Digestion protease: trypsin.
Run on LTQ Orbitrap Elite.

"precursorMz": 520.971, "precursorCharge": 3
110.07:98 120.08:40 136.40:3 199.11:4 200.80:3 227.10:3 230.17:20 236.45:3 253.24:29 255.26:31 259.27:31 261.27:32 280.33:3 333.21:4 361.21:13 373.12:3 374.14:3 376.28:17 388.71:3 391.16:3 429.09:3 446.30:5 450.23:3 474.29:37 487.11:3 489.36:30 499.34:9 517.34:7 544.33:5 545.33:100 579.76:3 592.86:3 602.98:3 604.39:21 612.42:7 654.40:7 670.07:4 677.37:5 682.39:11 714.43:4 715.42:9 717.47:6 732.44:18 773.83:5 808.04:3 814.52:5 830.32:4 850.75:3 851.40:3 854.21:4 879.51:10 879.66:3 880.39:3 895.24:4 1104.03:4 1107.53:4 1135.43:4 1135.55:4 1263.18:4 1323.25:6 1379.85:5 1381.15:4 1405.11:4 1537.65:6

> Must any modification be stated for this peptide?
Yes. To report: a TMT 6/10/11-plex tag on the N-terminus and a TMT 6/10/11-plex tag on K9.

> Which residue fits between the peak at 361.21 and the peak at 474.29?
Here the gap is 113.08, a match for leucine or isoleucine (L/I) with its residue mass of 113.08.

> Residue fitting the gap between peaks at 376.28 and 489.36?
The match is leucine or isoleucine (L/I): gap 113.08, residue mass 113.08.

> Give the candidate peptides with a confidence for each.
[+229.1629]-MLAHFQDLK[+229.1629]
How sure: 99%

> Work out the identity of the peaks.
Imm-H (110.07) | Imm-F (120.08) | cleaved tag (230.17) | a1 (333.21) | b1 (361.21) | y1 (376.28) | internal-FQD (391.16) | a2 (446.30) | b2 (474.29) | y2 (489.36) | a3 (517.34) | b3 (545.33) | y3 (604.39) | a4 (654.40) | b4 (682.39) | y4-18 (714.43) | y4-17 (715.42) | y4 (732.44) | y5 (879.51)
Another precursor seems to contribute: [+229.1629]-IGVLHPEVLK[+229.1629] (3+), giving b3 (499.34) | b4 (612.42) | y4 (717.47) | y5 (814.52)